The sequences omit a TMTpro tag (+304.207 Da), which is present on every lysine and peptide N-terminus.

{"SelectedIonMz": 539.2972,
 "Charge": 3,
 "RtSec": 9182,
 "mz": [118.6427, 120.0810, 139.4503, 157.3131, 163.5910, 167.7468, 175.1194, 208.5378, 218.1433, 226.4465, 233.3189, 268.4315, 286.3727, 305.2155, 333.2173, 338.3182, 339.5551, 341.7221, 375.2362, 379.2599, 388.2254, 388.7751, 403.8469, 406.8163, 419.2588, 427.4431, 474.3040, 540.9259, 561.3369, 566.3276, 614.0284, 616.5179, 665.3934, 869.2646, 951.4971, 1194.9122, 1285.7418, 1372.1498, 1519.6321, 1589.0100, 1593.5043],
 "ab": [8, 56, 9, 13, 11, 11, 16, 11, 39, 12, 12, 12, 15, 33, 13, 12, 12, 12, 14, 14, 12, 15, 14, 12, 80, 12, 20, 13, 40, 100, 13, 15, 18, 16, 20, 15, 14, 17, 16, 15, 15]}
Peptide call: NFVENFSVISR [confident]
Mods: only the fixed ones | Elemental formula: C67[13C]7H115N17[15N]2O21 | Intensity explained: 48% | Bonds covered: 7 of 10 | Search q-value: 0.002 | Protein's organism: Mus musculus | Order not fixed by the main ion series: E4-F6, I9-S10
Peaks accounted for: 120.0810 = imm. F, 175.1194 = y1, 305.2155 = intact tag, 375.2362 = y3, 419.2588 = b1, 474.3040 = y4, 561.3369 = y5, 566.3276 = b2, 665.3934 = b3, 951.4971 = y8

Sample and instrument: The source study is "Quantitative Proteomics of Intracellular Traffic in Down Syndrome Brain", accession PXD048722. Sample from Mus musculus. Sample details: strain: Ts65Dn x B6C3F1 offspring; material: cerebral cortex synaptic fraction; extract: Triton-insoluble synaptic fraction. Proteolysis was carried out with trypsin. The spectra were recorded on Orbitrap Fusion.